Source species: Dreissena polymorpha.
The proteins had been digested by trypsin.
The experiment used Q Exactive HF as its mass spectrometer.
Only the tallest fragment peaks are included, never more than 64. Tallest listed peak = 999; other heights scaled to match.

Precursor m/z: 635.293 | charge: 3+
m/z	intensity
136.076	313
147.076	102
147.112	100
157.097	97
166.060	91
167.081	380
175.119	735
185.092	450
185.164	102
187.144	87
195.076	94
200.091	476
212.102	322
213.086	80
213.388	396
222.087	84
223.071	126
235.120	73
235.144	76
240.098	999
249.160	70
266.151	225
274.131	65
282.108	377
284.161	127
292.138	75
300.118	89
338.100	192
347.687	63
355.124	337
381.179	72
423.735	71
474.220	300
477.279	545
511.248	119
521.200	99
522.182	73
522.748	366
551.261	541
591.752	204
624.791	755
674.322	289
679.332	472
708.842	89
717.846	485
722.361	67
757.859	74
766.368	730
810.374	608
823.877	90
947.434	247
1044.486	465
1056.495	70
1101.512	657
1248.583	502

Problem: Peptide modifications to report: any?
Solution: No, none.

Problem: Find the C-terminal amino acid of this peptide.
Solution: R = arginine.

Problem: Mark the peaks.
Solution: 175.119 y1+ +R, 477.279 y4+ +SSK, 679.332 y6+ +SD, 810.374 y7+ +M, 947.434 y8+ +H, 474.220 y8++, 1044.486 y9+ +P, 522.748 y9++, 1101.512 y10+ +G, 551.261 y10++, 1248.583 y11+ +F, 624.791 y11++, 674.322 y12++ +V, 717.846 y13++ +S, 766.368 y14++ +P, 511.248 y14+++, 823.877 y15++ +D, 708.842 y13-H2O++, 757.859 y14-NH3++, 240.098 b2-H2O+, 355.124 b3-H2O+, 157.097 int(PS-CO), 167.081 int(PS-H2O), 185.092 int(PS), 213.086 int(DP), 235.120 int(PH), 266.151 int(PSV-H2O), 282.108 int(DPS-H2O), 284.161 int(PSV), 292.138 int(GPH), 300.118 int(DPS)

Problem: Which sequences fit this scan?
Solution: EQDPSVFGPHMSDSSKR 0.99